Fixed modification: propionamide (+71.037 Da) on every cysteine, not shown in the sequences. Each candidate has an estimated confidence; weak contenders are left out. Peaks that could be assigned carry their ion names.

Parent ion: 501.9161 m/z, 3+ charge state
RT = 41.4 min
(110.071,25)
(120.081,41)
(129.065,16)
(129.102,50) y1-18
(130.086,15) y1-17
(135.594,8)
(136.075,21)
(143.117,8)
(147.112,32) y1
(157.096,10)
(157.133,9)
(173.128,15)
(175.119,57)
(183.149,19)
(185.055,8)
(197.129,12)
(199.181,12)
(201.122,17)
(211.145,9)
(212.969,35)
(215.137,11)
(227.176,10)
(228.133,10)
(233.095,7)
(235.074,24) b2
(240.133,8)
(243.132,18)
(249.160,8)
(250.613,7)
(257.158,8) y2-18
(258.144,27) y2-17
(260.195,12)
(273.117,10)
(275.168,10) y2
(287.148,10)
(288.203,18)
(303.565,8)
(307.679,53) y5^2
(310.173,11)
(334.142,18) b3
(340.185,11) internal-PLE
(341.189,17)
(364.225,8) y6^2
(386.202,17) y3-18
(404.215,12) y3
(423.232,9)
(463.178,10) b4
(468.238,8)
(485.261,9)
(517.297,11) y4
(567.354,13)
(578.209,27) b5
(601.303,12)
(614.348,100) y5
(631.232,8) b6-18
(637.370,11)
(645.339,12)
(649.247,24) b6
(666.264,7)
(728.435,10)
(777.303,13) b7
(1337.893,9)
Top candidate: SM(+15.99)VEDAQLPLEQK - confident
Calculated monoisotopic mass: 1502.7287 Da | Mass error: -1.5 ppm | Share of listed intensity explained: 45% | Bonds covered: 11 of 12 | Source protein: IQ motif containing GTPase activating protein 2 (IQGAP2, A0AAA9TLU6) | Residues: 1362-1374 | Observed mass: 1502.726 Da | Order not fixed by the main ion series: S1-M2

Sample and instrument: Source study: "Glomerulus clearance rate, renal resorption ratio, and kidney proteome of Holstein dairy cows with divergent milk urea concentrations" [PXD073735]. Sample from Bos taurus. Conditions of this sample: strain: German Holstein; material: kidney cortex and medulla; medium: total mixed ration, 15% crude protein. Protease for the digest: trypsin. Data acquired on Q Exactive HF.